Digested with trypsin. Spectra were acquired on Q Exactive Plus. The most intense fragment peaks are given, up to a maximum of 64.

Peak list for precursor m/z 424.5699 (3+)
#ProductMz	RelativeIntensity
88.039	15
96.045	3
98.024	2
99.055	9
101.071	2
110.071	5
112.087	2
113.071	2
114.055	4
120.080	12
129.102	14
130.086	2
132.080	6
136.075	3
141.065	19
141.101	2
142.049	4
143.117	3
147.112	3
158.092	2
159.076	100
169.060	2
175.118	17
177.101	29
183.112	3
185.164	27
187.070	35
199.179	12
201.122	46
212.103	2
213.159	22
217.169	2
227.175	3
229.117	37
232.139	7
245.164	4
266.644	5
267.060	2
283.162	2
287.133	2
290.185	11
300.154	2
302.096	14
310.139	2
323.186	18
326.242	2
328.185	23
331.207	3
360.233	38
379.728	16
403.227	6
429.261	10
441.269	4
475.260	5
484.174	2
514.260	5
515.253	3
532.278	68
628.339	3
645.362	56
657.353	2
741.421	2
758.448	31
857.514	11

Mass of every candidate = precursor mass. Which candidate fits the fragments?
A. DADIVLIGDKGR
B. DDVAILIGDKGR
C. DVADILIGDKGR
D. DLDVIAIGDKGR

It's A: DADIVLIGDKGR. Matched b and y ions per candidate: 14 for A, 11 for B, 11 for C and 9 for D.

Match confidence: 0.99
Matched peaks: a1 = 88.039, imm. R-NH3 = 112.087, y1-NH3 = 158.092, a2 = 159.076, b2-H2O = 169.060, y1 = 175.118, int. IV-CO = 185.164, b2 = 187.070, int. LI-CO = 199.179, int. DI-CO = 201.122, int. IV = 213.159, int. LI = 227.175, int. DI = 229.117, y2 = 232.139, y5^2 = 266.644, int. ADI = 300.154, b3 = 302.096, y6^2 = 323.186, int. IVL = 326.242, int. DIV = 328.185, y3 = 360.233, y7^2 = 379.728, y8^2 = 429.261, int. DIVL = 441.269, y4 = 475.260, y5-NH3 = 515.253, y5 = 532.278, y6-NH3 = 628.339, y6 = 645.362, y7-NH3 = 741.421, y7 = 758.448, y8 = 857.514